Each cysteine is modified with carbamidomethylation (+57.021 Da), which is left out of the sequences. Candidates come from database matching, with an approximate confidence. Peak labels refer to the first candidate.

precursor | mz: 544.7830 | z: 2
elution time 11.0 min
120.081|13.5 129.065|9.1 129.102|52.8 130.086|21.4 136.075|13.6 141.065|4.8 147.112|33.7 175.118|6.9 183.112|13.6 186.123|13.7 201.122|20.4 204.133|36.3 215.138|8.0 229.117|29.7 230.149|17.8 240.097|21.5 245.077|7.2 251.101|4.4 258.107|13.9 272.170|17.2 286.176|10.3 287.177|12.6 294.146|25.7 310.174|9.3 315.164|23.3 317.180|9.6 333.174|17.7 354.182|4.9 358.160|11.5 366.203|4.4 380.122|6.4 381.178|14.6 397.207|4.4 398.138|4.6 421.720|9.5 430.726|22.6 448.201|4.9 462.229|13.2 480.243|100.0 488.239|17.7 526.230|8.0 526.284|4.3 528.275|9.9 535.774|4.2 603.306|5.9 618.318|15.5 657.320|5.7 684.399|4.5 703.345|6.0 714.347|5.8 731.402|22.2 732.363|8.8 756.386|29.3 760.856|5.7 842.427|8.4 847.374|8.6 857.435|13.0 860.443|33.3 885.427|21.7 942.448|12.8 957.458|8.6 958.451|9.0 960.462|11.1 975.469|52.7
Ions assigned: 147.112 y1+, 204.133 y2+, 333.174 y3+, 448.201 y4+, 618.318 y5+, 731.402 y6+, 366.203 y6++, 860.443 y7+, 430.726 y7++, 975.469 y8+, 488.239 y8++, 229.117 b2+, 358.160 b3+, 756.386 b6+, 885.427 b7+, 942.448 b8+, 129.102 y1-H2O+, 130.086 y1-NH3+, 186.123 y2-H2O+, 315.164 y3-H2O+, 842.427 y7-H2O+, 421.720 y7-H2O++, 957.458 y8-H2O+, 958.451 y8-NH3+, 201.122 a2+, 857.435 a7+, 535.774 p-H2O++, 245.077 internal-DE, 528.275 internal-DELR(+14.02)
Top candidate: LDELR(+14.02)DEGK 75%; alternatively LDELRD(+14.02)EGK 15%
Protein: Albumin (ALB, P02768)
Residues: 206-214
Observed mass: 1087.551 Da

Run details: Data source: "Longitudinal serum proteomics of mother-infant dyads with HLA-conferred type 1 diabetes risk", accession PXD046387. This sample is of Homo sapiens origin. Recorded for this sample: material: cord blood serum; clinical group: HLA-conferred type 1 diabetes risk; time: birth. Peptides were produced with trypsin as the protease. The spectra come from Q Exactive HF, and fragmentation was by HCD.